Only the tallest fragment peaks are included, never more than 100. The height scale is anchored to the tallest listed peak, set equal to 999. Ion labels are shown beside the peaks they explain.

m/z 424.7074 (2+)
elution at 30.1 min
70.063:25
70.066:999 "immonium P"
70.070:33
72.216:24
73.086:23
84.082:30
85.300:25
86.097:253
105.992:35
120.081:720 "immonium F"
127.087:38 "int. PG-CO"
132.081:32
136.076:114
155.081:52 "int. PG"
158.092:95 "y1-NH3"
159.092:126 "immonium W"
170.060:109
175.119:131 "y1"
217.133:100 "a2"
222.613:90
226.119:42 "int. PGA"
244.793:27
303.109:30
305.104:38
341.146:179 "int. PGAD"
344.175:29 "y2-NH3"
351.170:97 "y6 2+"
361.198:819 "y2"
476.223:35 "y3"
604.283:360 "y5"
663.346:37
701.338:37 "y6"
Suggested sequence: FPGADWR, probability 98%
Mods: none
Calculated mass: 847.3977 Da
Explained intensity: 81%
Bonds covered: 5 of 6
Observed mass: 847.400 Da
Stretches of unproven order: G3-A4

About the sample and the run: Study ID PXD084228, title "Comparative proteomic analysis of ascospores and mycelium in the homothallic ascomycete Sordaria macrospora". This sample is of Sordaria macrospora origin. Sample conditions: genotype: wild type; medium: SWG medium. Digest: trypsin. MS2 spectra: HCD, acquired on Q Exactive HF.